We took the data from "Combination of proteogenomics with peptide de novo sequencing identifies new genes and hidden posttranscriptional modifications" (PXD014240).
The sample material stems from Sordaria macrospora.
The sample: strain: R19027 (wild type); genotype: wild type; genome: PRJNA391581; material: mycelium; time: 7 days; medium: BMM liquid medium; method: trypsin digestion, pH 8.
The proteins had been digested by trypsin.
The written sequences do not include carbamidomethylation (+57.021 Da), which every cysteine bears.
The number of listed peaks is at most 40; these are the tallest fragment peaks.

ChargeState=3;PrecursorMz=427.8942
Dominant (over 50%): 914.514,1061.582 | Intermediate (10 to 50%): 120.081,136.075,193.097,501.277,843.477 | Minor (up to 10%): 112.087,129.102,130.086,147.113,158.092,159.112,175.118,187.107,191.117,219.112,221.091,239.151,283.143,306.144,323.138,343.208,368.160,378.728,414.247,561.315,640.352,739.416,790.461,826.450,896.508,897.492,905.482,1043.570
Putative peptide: GYFASVRPATGR
Match confidence: 0.99
Molecular formula: C57H88N18O16
Theoretical neutral mass: 1280.6626 Da
Bond coverage: 6 of 11
Protein match: Piwi domain-containing protein (SMACR_03832, A0A8S8ZHQ1)
Residues whose order the peaks leave open: G1-Y2, V6-R7, P8-G11
Peak annotations: imm(R-NH3) (112.087), imm(F) (120.081), imm(Y) (136.075), y1-NH3 (158.092), internal SV-CO (159.112), y1 (175.118), internal SV (187.107), internal FA-CO (191.117), a2 (193.097), internal FA (219.112), b2 (221.091), internal FAS (306.144), internal SVR (343.208), b3 (368.160), y7(2+) (378.728), internal ASVR (414.247), y5 (501.277), y6-NH3 (640.352), y7-NH3 (739.416), y8-NH3 (826.450), y8 (843.477), y9-H2O (896.508), y9-NH3 (897.492), y9 (914.514), y10-H2O (1043.570), y10 (1061.582)